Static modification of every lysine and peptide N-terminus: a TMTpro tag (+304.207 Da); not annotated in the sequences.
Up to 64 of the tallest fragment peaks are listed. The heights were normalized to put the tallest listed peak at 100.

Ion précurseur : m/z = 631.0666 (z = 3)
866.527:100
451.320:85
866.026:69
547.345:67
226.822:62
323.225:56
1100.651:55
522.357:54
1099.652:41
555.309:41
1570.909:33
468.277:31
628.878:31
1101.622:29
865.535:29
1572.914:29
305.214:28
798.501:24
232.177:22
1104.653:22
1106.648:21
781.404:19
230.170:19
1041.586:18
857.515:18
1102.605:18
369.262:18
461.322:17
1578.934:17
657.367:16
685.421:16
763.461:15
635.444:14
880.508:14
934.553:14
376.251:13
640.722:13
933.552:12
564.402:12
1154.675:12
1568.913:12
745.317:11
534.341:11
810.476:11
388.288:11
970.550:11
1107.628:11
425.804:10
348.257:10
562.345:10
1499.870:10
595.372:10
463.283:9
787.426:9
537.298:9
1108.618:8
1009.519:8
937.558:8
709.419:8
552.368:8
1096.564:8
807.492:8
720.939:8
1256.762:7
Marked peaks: cleaved tag at 305.214 | b1(2+) at 369.262 | b2(2+) at 425.804 | y1 at 451.320 | b3(2+) at 461.322 | y2 at 522.357 | b5(2+) at 547.345 | b6(2+) at 628.878 | y3 at 635.444 | b7(2+) at 685.421 | b8(2+) at 720.939 | y4 at 798.501 | y6 at 970.550 | y7 at 1041.586 | y8 at 1154.675
Candidate: KIAGDYIAK
Probability: 99%
Monoisotopic mass: 1890.1760 Da | Precursor error: +1.0 ppm | Explained intensity: 29% | Bond coverage: 7 of 8 | Cleavage: one end was not made by the enzyme

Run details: The protein sample was treated with trypsin for digestion. The measurements were made on Orbitrap Fusion Lumos.